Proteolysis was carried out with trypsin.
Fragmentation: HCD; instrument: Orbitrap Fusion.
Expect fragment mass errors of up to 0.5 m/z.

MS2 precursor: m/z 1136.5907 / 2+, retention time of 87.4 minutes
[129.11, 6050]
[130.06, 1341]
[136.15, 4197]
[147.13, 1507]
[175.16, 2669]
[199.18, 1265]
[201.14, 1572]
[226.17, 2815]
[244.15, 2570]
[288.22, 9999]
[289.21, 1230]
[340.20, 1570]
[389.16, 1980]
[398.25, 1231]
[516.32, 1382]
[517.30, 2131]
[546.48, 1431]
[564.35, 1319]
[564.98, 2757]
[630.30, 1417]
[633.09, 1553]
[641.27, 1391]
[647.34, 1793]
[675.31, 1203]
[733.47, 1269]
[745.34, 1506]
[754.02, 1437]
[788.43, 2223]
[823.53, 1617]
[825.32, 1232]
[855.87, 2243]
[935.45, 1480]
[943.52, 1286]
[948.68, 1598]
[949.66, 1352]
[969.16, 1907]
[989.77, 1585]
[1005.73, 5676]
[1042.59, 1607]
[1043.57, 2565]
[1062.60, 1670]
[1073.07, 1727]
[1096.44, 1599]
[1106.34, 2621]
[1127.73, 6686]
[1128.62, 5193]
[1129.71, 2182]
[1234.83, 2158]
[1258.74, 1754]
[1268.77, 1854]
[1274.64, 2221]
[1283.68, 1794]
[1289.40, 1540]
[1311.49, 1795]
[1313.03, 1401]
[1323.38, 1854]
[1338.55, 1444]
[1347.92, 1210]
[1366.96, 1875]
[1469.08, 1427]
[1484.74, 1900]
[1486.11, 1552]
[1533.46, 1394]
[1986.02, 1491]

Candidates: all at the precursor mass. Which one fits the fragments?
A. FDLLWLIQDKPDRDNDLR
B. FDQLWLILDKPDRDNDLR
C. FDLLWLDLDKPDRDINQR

Answer: A

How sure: almost certain
What each peak is:
| m/z | ion |
|---|---|
| 175.16 | y1 |
| 288.22 | y2 |
| 517.30 | y4 |
| 1128.62 | y9 |
| 564.98 | y9++ |
| 1484.74 | y12 |
| 1005.73 | y16++ |
| 675.31 | b5 |
| 647.34 | a5 |
| 788.43 | y6 or b6 |
| 1127.73 | p-H2O++ |
| 1129.71 | y9 isotope |